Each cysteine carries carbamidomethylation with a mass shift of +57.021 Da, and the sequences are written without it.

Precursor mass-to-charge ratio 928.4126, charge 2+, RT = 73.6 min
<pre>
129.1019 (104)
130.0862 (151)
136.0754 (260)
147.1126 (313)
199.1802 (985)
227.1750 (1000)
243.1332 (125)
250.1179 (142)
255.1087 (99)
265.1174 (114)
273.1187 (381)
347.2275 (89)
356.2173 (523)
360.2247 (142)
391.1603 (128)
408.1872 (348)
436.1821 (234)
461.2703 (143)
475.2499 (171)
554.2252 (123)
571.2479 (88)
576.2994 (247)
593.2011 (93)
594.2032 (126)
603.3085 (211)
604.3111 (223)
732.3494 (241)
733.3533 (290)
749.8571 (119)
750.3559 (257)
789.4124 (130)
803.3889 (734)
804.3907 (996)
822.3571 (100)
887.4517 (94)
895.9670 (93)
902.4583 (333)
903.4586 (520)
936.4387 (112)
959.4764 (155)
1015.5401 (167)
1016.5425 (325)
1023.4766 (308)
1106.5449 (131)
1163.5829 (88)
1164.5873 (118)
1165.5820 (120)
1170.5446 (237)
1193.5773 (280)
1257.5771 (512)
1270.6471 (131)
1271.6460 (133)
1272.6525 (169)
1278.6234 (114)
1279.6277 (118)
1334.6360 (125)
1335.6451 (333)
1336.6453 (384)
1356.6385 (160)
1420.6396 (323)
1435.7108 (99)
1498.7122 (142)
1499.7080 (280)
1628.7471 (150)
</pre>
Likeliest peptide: ASNYYSFSM(+15.99)NVDNSLK
Est. probability: 99%
Alternative assignments: none in contention
Mods: oxidation on M9 | Molecular formula: C80H118N20O29S | Matched intensity: 30% | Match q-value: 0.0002 | Precursor neutral mass: 1854.811 Da | Residues whose order the peaks leave open: A1-N3, N10-V11, S14-L15
Annotation:
147.1126: y1
347.2275: y3
461.2703: y4
576.2994: y5
789.4124: y7
936.4387: y8
1023.4766: y9
1170.5446: y10
1257.5771: y11
1420.6396: y12
273.1187: b3
436.1821: b4
129.1019: y1-18
130.0862: y1-17
959.4764: y9-64
1106.5449: y10-64
1193.5773: y11-64
1356.6385: y12-64
255.1087: b3-18
408.1872: a4
136.0754: Imm-Y

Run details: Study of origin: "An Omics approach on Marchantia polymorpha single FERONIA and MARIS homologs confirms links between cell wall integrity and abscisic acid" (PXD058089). The sample under study is from Marchantia polymorpha. The sample: run type: fraction series; material: thallus with rhizoids; pooled conditions: Tak-1, Tak-2, Mpfer-1, Mpmri-1; extract: strong cation exchange fractionation; fraction: SCX fraction 5. Proteins were proteolysed with trypsin. Data were collected with HCD fragmentation on Q Exactive Plus.